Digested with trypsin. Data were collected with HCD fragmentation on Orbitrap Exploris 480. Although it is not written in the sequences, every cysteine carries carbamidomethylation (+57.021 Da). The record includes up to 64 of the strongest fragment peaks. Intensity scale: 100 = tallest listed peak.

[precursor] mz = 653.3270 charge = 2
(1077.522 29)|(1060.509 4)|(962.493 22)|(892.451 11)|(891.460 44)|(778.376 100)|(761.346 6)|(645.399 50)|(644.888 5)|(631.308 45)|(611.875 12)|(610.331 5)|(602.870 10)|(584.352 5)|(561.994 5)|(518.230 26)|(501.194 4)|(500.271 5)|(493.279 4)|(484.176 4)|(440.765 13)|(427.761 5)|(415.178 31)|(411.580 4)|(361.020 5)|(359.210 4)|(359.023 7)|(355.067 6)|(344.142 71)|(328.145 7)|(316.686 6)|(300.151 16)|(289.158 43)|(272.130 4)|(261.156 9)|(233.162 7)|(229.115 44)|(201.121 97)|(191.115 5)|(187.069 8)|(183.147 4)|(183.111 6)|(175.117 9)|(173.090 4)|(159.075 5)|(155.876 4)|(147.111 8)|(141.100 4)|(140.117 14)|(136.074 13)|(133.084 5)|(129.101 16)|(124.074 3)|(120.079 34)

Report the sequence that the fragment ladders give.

Converting the precursor at m/z 653.3270 (2+) to neutral mass gives 1304.639 Da.

y series, read from the C-terminus, beginning at water plus a proton (19.018):
y1 175.117: +156.099 = R
y2 289.158: +114.041 = N
y4 518.230: +229.072 = a gap that may be D + N (this step gives no order)
y5 631.308: +113.078 = L/I
y6 778.376: +147.068 = F
y7 891.460: +113.084 = L/I
y8 962.493: +71.033 = A
y9 1077.522: +115.029 = D
MH+ - last y ion: 228.12 = a gap that may be D + L/I, or E + V (this step gives no order)

b ions read from the N-terminal end; the starting point is a proton (1.007):
b2 229.115: +228.108 = a gap that may be D + L/I, or E + V, or M + P (this step gives no order)
b3 344.142: +115.027 = D
b4 415.178: +71.036 = A

Putting the steps together: <gap 228.108>DALFL<gap 229.072>NR. This is not a full sequence. L = Leu or Ile.

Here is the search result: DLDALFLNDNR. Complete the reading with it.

228.108 = DL (calculated 228.111)
229.072 = ND (calculated 229.070)
Its calculated mass is 1304.636 Da, and the precursor gives 1304.639.

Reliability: almost certain
Peak identities: 175.117 = y1+; 289.158 = y2+; 518.230 = y4+; 631.308 = y5+; 778.376 = y6+; 891.460 = y7+; 962.493 = y8+; 1077.522 = y9+; 229.115 = b2+; 344.142 = b3+; 415.178 = b4+; 272.130 = y2-NH3+; 761.346 = y6-NH3+; 201.121 = a2+; 159.075 = internal DA-CO; 187.069 = internal DA; 233.162 = internal LF-CO; 261.156 = internal LF; 300.151 = internal LDA; 120.079 = imm F